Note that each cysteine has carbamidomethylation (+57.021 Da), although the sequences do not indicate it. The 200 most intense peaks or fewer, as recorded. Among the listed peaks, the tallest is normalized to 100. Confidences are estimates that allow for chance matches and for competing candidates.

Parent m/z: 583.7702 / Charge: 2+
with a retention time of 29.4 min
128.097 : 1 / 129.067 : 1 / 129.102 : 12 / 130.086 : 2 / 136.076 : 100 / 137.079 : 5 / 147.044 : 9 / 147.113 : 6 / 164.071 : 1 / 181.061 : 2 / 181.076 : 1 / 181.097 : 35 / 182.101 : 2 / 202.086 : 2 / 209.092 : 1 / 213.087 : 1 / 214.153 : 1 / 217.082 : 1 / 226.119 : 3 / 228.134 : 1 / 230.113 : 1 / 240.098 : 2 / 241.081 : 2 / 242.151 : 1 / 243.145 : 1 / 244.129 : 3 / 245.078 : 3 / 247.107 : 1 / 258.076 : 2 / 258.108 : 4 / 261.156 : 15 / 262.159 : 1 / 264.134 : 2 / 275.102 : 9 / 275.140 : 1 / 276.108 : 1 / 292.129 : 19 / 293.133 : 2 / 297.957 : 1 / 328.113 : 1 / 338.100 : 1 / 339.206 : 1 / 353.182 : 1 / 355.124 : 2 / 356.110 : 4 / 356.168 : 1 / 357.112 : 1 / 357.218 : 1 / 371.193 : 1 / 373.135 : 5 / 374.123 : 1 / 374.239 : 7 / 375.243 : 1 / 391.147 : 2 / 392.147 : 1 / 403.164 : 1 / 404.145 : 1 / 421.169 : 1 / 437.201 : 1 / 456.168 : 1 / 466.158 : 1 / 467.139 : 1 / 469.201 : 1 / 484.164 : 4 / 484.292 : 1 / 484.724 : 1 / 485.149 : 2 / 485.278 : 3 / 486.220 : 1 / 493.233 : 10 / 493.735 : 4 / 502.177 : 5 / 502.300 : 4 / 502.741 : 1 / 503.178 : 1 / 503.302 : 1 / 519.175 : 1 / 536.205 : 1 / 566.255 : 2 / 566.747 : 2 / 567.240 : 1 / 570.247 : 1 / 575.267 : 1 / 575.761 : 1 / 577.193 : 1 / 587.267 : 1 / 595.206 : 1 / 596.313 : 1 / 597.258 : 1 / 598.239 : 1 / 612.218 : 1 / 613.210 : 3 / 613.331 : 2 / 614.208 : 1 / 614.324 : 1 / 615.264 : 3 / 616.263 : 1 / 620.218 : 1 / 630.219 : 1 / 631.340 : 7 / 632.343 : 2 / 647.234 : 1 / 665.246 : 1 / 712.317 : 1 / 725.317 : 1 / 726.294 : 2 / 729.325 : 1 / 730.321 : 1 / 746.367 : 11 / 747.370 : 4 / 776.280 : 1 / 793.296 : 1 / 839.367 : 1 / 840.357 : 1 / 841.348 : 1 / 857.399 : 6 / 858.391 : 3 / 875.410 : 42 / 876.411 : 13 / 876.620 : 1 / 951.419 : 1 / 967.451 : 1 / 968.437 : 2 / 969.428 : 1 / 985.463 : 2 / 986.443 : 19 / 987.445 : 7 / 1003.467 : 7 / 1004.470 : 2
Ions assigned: y1+ (147.113), y2+ (261.156), y3+ (374.239), y4+ (502.300), y5+ (631.340), y6+ (746.367), y7+ (875.410), y8+ (1003.467), b2+ (292.129), b3+ (421.169), b5+ (665.246), b6+ (793.296), y1-H2O+ (129.102), y1-NH3+ (130.086), y2-H2O+ (243.145), y2-NH3+ (244.129), y5-H2O+ (613.331), y7-H2O+ (857.399), y7-NH3+ (858.391), y8-H2O+ (985.463), y8-NH3+ (986.443), y8-H2O++ (493.233), b2-NH3+ (275.102), b3-H2O+ (403.164), b3-NH3+ (404.145), b4-NH3+ (519.175), b5-H2O+ (647.234), b6-NH3+ (776.280), a2+ (264.134), internal-QL-CO (214.153), internal-ED-CO (217.082), internal-LN (228.134), internal-QE-CO (230.113), internal-QE-H2O (240.098), internal-QL (242.151), internal-ED (245.078), internal-QE (258.108), internal-EQL-H2O (353.182), internal-QED-H2O (355.124), internal-EQL (371.193), internal-QED (373.135), internal-DEQL (486.220), internal-QEDE (502.177), Imm-Y (136.076), Imm-Y isotope (137.079), y2+ isotope (262.159), b2-NH3+ isotope (276.108), b2+ isotope (293.133), y3+ isotope (375.243), y8-H2O++ isotope (493.735), internal-QEDE isotope (503.178), y4+ isotope (503.302), y5+ isotope (632.343), y6+ isotope (747.370), y7+ isotope (876.411), y8-NH3+ isotope (987.445), y8+ isotope (1004.470)
Best match: YQEDEQLNK
Confidence: 99%
Other candidates: none found
Mods: none | Chemical formula: C49H75N13O20 | Error: +0.6 ppm | Bond coverage: 8 of 8 | Source protein: HSP90-2 (RvY_12993-1, A0A1D1VLC6) | Location: 278-286 | Residues the ladder does not order: none

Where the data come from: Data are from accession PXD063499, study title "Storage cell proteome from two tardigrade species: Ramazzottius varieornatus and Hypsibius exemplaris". Species listed for the study: Ramazzottius varieornatus and Hypsibius exemplaris. Experimental condition: material: storage cells; treatment: starved 48 h. Protease used: trypsin. The spectra come from Orbitrap Exploris 480, and fragmentation was by HCD.